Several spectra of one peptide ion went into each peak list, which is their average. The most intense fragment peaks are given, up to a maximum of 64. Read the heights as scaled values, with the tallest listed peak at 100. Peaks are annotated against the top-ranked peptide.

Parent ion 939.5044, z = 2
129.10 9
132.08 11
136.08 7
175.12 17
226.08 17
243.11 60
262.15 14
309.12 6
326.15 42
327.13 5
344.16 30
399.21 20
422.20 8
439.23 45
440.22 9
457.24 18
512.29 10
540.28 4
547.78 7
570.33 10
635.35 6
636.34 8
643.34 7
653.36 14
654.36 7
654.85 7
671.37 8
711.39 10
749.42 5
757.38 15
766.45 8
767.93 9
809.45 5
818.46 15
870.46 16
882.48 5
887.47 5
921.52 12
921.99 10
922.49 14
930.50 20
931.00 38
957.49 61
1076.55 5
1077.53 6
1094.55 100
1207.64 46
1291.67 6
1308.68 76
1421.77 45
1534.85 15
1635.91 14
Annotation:
mz,ion
175.12,y1
226.08,b2-NH3
243.11,b2
262.15,y2
326.15,b3-H2O
327.13,b3-NH3
344.16,b3
399.21,y3
439.23,b4-H2O
457.24,b4
512.29,y4
547.78,y9²⁺
570.33,b5
643.34,y5
653.36,b6-H2O
654.36,b6-H2O isotope
654.85,y11²⁺
671.37,b6
711.39,y12²⁺
757.38,y6
766.45,b7-H2O
767.93,y13²⁺
809.45,y14-H2O²⁺
818.46,y14²⁺
870.46,y7
882.48,y15²⁺
921.52,b8
930.50,precursor-H2O²⁺
931.00,precursor-NH3²⁺
957.49,y8
1076.55,y9-H2O
1077.53,y9-NH3
1094.55,y9
1207.64,y10
1291.67,y11-NH3
1308.68,y11
1421.77,y12
1534.85,y13
1635.91,y14
ID: NQTLLTLHSLNMLHSR (99%)
Modified residues: none | Chemical formula: C80H136N26O24S | Organism: Escherichia coli

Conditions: Sample: Escherichia coli. The data were collected using HCD fragmentation.